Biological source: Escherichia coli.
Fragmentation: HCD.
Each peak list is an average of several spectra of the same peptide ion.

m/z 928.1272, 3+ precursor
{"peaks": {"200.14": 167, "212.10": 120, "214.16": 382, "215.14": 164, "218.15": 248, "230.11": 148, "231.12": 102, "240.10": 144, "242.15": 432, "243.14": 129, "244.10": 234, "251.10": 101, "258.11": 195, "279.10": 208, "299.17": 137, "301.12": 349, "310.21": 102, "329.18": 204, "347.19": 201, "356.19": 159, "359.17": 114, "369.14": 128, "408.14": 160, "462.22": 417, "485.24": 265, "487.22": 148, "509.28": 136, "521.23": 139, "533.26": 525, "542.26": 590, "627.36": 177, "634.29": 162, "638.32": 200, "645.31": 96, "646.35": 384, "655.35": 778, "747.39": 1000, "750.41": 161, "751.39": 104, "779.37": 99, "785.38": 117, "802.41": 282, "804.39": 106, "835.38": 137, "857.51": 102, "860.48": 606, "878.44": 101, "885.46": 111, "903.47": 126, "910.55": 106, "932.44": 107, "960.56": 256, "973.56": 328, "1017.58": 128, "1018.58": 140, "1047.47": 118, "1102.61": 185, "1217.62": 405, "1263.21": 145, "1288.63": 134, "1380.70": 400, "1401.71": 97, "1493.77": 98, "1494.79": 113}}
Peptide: [Carboxymethyl]-LANEGIFTQQELYDELLTLADEAK [0.99]
Formula: C123H192N28O45
Explained intensity: 47%
Labelled peaks: 200.14 (y2-H2O), 215.14 (a2), 218.15 (y2), 243.14 (b2), 301.12 (int NEG), 329.18 (a3), 347.19 (y3), 408.14 (int YDE), 462.22 (y4), 487.22 (int TQQE), 521.23 (int ELYD), 533.26 (y5), 638.32 (b6-H2O), 646.35 (y6), 747.39 (y7), 785.38 (b7-H2O), 860.48 (y8), 973.56 (y9), 1102.61 (y10), 1217.62 (y11), 1380.70 (y12), 1493.77 (y13), 1494.79 (y13+i)